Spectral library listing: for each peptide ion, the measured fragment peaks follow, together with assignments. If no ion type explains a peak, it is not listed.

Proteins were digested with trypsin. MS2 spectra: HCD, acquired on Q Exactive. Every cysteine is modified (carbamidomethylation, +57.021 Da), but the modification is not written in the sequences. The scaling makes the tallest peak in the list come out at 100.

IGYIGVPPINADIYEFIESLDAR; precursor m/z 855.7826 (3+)
187.071 12 internal AD
229.118 9 internal DI
246.156 100 y_2
300.155 29 internal ADI
334.175 13 b_3
361.182 9 y_3
391.197 13 internal GYIG
493.276 11 internal PPINA
561.300 53 y_5
603.350 16 b_6
608.302 77 internal PPINAD
690.340 37 y_6
803.423 45 y_7
950.491 58 y_8
981.993 39 y_17 2+
1095.610 9 b_11
1242.598 45 y_10
Posterior probability: 99%

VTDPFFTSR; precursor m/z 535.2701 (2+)
74.061 5 imm(T)
120.081 17 imm(F)
173.128 42 a_2
175.119 11 y_1
183.113 21 b_2-H2O
185.092 9 internal DP-CO
201.123 24 b_2
213.087 6 internal DP
217.082 4 internal TD
217.133 15 internal PF-CO
245.128 10 internal PF
262.151 4 y_2
298.140 14 b_3-H2O
360.155 4 internal DPF
363.198 13 y_3
377.697 32 y_6 2+
392.196 4 internal PFF
510.267 32 y_4
657.335 24 y_5
754.388 100 y_6
869.415 20 y_7
970.461 10 y_8
Posterior probability: 99%

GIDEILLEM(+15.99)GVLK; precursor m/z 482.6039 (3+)
102.055 12 imm(E)
129.102 15 y_1-H2O
130.086 12 y_1-NH3
143.118 100 a_2
147.113 20 y_1
171.113 22 b_2
199.180 10 internal IL-CO
215.139 9 internal EI-CO
217.082 19 internal DE-CO
227.175 8 internal IL
243.134 6 internal EI
245.077 60 internal DE
260.197 14 y_2
286.139 12 b_3
304.132 6 internal M(+15.99)GV
358.161 27 internal IDE
415.184 15 b_4
416.286 10 y_4
471.245 5 internal IDEI
499.324 9 y_5-CH4SO
500.273 6 a_5
528.267 9 b_5
563.322 11 y_5
628.367 13 y_6-CH4SO
674.352 6 y_6-H2O
692.364 19 y_6
741.450 13 y_7-CH4SO
805.448 14 y_7
854.536 8 y_8-CH4SO
918.532 8 y_8
Posterior probability: 99%

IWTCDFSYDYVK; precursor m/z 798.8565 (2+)
120.081 16 imm(F)
129.102 18 y_1-H2O
130.086 18 y_1-NH3
133.043 14 imm(C(cam))
136.076 42 imm(Y)
147.113 34 y_1
159.092 76 imm(W)
246.181 20 y_2
262.086 19 internal TC
272.176 100 a_2
276.065 12 internal CD
279.098 13 internal YD
288.134 12 internal WT
300.171 71 b_2
366.130 14 internal SYD
377.113 26 internal TCD
409.244 35 y_3
423.133 12 internal CDF
524.272 37 y_4
687.335 23 y_5
774.367 31 y_6
921.435 40 y_7
1036.463 34 y_8
1196.496 44 y_9
1297.543 90 y_10
Posterior probability: 98%

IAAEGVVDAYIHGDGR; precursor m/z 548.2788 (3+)
115.087 9 internal AA-CO
129.102 24 internal GV-CO
136.076 22 imm(Y)
143.082 18 internal AA
157.097 11 internal GV
157.134 78 a_2
173.092 23 internal AE-CO
175.119 9 y_1
185.128 100 b_2
187.071 17 internal EG
201.087 34 internal AE
215.103 9 internal VD
232.140 78 y_2
256.165 26 b_3
258.108 37 internal AEG
271.127 15 y_5 2+
272.124 8 internal AAE
286.139 24 internal EGV
329.145 14 internal AAEG
357.177 17 internal AEGV
404.189 41 y_4
444.720 16 y_8 2+
502.233 19 y_9 2+
541.248 80 y_5
551.767 32 y_10 2+
629.813 17 y_12 2+
654.332 43 y_6
817.393 44 y_7
888.432 42 y_8
1003.459 72 y_9
1102.528 57 y_10
1258.620 11 y_12
Posterior probability: 99%

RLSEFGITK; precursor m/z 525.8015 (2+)
74.061 27 imm(T)
84.045 6 imm(E-H2O)
84.081 50 imm(K-NH3)
86.097 100 imm(L/I)
101.108 7 imm(K)
102.055 4 imm(E)
120.081 14 imm(F)
129.102 65 y_1-H2O
130.086 38 y_1-NH3
143.118 6 internal GI-CO
147.113 59 y_1
171.113 4 internal GI
187.144 4 internal IT-CO
201.123 5 y_4-NH3 2+
215.139 6 internal IT
230.149 19 y_2-H2O
248.160 61 y_2
452.747 6 b_8 2+
486.266 14 b_4
516.795 8 parent-H2O 2+
633.335 4 b_5
662.361 4 a_6
673.329 4 b_6-NH3
690.355 49 b_6
775.444 48 a_7
803.439 31 b_7
876.492 11 a_8
904.487 9 b_8
Posterior probability: 99%